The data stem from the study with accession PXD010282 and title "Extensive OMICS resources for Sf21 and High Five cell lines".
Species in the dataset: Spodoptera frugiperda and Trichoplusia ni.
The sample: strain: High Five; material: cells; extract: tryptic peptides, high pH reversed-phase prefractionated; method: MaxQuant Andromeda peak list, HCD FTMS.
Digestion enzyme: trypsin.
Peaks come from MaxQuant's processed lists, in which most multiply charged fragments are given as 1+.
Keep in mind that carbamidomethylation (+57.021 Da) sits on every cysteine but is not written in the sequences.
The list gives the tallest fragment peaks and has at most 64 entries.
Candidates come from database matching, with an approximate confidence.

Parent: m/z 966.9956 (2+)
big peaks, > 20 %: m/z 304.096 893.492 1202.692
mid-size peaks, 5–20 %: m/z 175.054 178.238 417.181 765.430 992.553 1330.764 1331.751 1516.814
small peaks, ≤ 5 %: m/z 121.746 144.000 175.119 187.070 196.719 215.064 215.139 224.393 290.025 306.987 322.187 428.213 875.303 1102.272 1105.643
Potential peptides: {"[+43.0058]-MELGEQPLVQTASAIFR": "90%"}
Mods: carbamylation on the N-terminus | Formula: C84H137N23O27S | Precursor error: -0.4 ppm | Share of listed intensity explained: 83% | Source protein: proteasome endopeptidase complex (LOC113492907, A0A7E5VDS5) | Residues: 93-109 | Neutral mass: 1931.977 Da
Peaks accounted for:
175.054 → b1
175.119 → y1
187.070 → internal-GE
304.096 → b2
322.187 → y2
417.181 → b3
428.213 → internal-LGEQ
765.430 → y7
893.492 → y8
992.553 → y9
1105.643 → y10
1202.692 → y11
1330.764 → y12
1516.814 → y14